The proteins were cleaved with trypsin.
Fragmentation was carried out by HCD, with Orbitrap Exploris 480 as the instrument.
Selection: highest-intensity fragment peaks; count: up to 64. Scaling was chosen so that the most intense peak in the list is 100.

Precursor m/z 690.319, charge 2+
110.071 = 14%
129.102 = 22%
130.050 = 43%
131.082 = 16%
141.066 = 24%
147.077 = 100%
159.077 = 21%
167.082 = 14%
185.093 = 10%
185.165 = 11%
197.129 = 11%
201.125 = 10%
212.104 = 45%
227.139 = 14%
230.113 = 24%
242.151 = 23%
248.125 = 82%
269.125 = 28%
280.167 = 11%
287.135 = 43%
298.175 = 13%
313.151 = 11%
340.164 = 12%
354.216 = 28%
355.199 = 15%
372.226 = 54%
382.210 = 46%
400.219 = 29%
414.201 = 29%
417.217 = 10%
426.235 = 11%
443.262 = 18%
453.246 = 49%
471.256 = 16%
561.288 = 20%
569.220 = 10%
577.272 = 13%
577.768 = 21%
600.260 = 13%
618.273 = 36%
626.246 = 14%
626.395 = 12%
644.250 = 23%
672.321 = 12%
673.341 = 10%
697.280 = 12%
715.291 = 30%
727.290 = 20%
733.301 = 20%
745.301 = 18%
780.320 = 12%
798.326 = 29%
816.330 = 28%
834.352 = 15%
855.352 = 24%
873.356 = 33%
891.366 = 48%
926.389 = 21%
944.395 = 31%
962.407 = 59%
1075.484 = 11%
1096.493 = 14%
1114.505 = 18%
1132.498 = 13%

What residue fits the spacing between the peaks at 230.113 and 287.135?
A residue mass of 57.021, that of glycine (G), matches the observed gap of 57.022.

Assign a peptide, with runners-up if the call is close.
GTAGLAGTDGETTTQ (prob. 99%)

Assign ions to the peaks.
{"147.077": "y_1", "248.125": "y_2", "159.077": "b_2", "230.113": "b_3", "287.135": "b_4", "400.219": "b_5", "471.256": "b_6", "1132.498": "b_13", "130.050": "y_1-NH3", "618.273": "y_6-H2O", "733.301": "y_7-H2O", "834.352": "y_8-H2O", "891.366": "y_9-H2O", "962.407": "y_10-H2O", "1075.484": "y_11-H2O", "141.066": "b_2-H2O", "212.104": "b_3-H2O", "269.125": "b_4-H2O", "382.210": "b_5-H2O", "453.246": "b_6-H2O", "1114.505": "b_13-H2O", "131.082": "a_2", "372.226": "a_5", "443.262": "a_6", "242.151": "internal AGL"}

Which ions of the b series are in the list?
b2, b3, b4, b5, b6 and b13.

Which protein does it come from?
Fructose-bisphosphate aldolase B (aldob, Q8JH71), residues 112 to 126.

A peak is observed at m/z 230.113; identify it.
The signal at m/z 230.113 is annotated b_3: the first 3 residues (GTA), charge 1+.

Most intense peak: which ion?
At m/z 147.077 the ion is y_1, which denotes the last residue (Q), charge 1+.